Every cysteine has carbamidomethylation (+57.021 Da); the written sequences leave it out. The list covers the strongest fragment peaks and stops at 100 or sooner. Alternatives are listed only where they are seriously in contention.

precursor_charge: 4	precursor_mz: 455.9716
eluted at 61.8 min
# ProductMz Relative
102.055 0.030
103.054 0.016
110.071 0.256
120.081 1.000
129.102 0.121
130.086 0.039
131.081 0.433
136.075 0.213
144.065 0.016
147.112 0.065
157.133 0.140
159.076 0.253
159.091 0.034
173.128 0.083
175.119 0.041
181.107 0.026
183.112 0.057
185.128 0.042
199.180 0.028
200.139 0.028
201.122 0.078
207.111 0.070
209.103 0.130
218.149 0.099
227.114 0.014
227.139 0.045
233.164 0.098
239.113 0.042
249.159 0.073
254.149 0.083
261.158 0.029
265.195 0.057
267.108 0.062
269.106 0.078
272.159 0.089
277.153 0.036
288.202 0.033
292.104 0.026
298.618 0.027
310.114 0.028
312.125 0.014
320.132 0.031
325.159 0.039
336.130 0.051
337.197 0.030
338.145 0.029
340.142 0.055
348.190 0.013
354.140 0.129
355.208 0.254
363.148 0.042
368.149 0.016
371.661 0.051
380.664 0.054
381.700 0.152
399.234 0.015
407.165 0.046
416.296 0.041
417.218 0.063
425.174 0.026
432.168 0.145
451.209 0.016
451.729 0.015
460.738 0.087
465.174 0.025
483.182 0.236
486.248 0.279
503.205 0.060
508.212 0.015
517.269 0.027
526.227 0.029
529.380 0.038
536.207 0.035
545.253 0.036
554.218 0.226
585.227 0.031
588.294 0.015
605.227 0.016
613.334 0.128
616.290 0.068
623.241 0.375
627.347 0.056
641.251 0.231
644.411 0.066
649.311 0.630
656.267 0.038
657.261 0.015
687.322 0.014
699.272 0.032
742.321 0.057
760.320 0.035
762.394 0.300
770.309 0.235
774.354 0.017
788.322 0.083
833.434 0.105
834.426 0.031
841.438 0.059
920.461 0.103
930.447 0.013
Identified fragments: y1 +K 147.112; y2 +A 218.149; y3 +H 355.208; y4 +M 486.248; y5 +Y 649.311; y5++ 325.159; y6 +L 762.394; y6++ 381.700; y7 +A 833.434; y7++ 417.218; y8 +S 920.461; y8++ 460.738; b3 +DTH 354.140; b4 +E 483.182; b5 +A 554.218; b6 +S 641.251; b7 +F 788.322; b8++ +L 451.209; y1-H2O 129.102; y1-NH3 130.086; y2-H2O 200.139; y2-NH3 201.122; y3-H2O 337.197; y8-H2O++ 451.729; b3-H2O 336.130; b4-H2O 465.174; b5-H2O 536.207; b6-H2O 623.241; b6-H2O++ 312.125; b7-H2O 770.309; a5 526.227; a7 760.320; internal AS-CO 131.081; internal AL-CO 157.133; internal AS 159.076; internal HA-CO 181.107; internal AL 185.128; internal HA 209.103; internal FL-CO 233.164; internal TH 239.113; internal LY-CO 249.159; internal LSA-H2O 254.149; internal FL 261.158; internal HE 267.108; internal MH 269.106; internal LSA 272.159; internal LY 277.153; internal HEA-H2O 320.132; internal HEA 338.145; internal MHA 340.142; internal SFL 348.190; internal HEAS 425.174; internal YMH 432.168; internal YMHA 503.205; internal LYMH 545.253; Imm-E 102.055; Imm-H 110.071; Imm-F 120.081; Imm-Y 136.075
Sequence: DTHEASFLSALYMHAK (confident, 99%)
Modifications: none
Formula: C81H121N21O25S
Calculated mass: 1819.8563 Da
Cleavages seen: 13 of 15
Protein match: Fibrous sheath-interacting protein 2 (FSIP2, Q5CZC0)
Protein positions: 1629-1644
Species: Homo sapiens
Observed mass: 1819.857 Da

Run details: Taxonomy: Homo sapiens. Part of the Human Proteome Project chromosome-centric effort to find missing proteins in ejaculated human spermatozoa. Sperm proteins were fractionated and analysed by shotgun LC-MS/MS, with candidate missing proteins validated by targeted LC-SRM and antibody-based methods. Sample details: material: ejaculated spermatozoa. Proteins were subjected to digestion with trypsin. Ions fragmented via HCD.